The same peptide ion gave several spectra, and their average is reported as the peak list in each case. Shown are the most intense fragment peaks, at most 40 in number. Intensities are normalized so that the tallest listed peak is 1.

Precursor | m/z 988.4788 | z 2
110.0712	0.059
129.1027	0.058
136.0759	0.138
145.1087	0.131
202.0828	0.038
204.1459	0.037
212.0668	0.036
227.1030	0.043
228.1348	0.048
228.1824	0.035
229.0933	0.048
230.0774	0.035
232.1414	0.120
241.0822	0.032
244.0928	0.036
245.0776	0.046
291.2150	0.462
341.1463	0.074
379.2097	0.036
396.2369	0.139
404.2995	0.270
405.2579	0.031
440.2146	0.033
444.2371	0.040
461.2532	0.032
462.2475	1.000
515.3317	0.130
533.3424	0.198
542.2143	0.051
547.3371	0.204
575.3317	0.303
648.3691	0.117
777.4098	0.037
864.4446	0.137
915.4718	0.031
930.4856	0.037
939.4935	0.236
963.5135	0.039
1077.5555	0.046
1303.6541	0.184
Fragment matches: y(1) +K[+144.1021] = 291.2150, y(2) +I = 404.2995, y(3) +E = 533.3424, y(4) +D = 648.3691, y(5) +E = 777.4098, y(6) +S = 864.4446, y(7) +V = 963.5135, y(8) +N = 1077.5555, y(10) +PE = 1303.6541, b(1) +[+144.1021]-S = 232.1414, b(2) +F = 379.2097, y(3)-H2O = 515.3317, b(3)-H3PO4 = 462.2475, b(3)-H2O = 542.2143, b(4)-H3PO4 = 575.3317, b(7)-H3PO4 = 915.4718, a(1) = 204.1459, precursor-H3PO4++ = 939.4935, internal PE = 227.1030, internal EN = 244.0928, internal ED = 245.0776, internal PEN = 341.1463, internal PENV = 440.2146, cleaved tag = 145.1087
ID: [+144.1021]-SFT[+79.9663]LPENVSEDEIK[+144.1021]
Confidence in the match: 0.98
Other candidates: none found
Modified residues: an iTRAQ 4-plex tag on the N-terminus, phosphorylation on T3 and an iTRAQ 4-plex tag on K14; Chemical formula: C78[13C]6H135N18[15N]2O32P; Calculated monoisotopic mass: 1974.9431 Da; Share of listed intensity explained: 79%; Bond coverage: 11 of 13

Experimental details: The origin of the sample is Plasmodium falciparum. MS/MS fragmentation: HCD.